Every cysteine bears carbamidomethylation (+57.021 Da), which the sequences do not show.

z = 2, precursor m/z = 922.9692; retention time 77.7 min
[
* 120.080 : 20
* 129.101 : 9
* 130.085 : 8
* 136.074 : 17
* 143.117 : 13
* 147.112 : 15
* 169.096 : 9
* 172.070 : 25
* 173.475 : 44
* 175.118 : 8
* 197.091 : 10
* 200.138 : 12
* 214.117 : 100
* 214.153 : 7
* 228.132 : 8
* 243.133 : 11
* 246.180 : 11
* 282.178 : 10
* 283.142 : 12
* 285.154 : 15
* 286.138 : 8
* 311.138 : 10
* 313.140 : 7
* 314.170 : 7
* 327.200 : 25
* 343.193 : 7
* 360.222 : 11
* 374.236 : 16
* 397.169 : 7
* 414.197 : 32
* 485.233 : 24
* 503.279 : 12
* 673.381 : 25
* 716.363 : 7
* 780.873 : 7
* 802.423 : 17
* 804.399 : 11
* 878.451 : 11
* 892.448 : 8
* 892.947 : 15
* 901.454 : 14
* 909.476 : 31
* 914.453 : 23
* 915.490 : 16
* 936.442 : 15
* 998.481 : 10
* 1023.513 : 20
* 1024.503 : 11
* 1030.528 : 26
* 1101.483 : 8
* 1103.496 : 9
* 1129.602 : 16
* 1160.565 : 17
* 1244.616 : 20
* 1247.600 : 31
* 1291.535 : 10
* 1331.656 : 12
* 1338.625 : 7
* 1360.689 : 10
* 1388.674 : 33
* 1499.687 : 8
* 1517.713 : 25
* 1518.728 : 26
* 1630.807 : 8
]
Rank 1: [Carbamyl]-QIEAISHNPSFAFNVK
Chance of being right: 90%
Alternative assignments: -
PTMs: carbamylation on the N-terminus; Error: +1.2 ppm; Intensity explained: 37%; Bond coverage: 12 of 15; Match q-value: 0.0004; From protein: Collagen alpha-3(VI) chain-like protein (ROHU_018803, A0A498NB91); Organism: Labeo rohita; Stretches of unproven order: P9-A12
Labelled peaks: 120.080: imm F, 129.101: y_1-H2O, 130.085: y_1-NH3, 147.112: y_1, 172.070: b_1, 246.180: y_2, 285.154: b_2, 314.170: int IEA, 343.193: y_3-NH3, 360.222: y_3, 397.169: b_3-NH3, 414.197: b_3, 485.233: b_4, 716.363: y_13 2+, 780.873: y_14 2+, 804.399: b_7-H2O, 892.448: y_8-NH3, 909.476: y_8, 914.453: precursor-NH3 2+, 936.442: b_8, 1023.513: y_9, 1103.496: b_10-NH3, 1160.565: y_10, 1247.600: y_11, 1338.625: b_12, 1360.689: y_12

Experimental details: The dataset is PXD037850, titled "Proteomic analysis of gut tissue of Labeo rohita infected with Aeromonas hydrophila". The sample analysed here came from Labeo rohita. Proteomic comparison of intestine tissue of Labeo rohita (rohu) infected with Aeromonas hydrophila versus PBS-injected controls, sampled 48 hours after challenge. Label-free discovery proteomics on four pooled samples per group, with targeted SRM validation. Experimental condition: material: intestine tissue; treatment: vehicle (PBS injection); time: 48 hours post infection. The protease here was trypsin. Instrument = Orbitrap Fusion; fragmentation = HCD.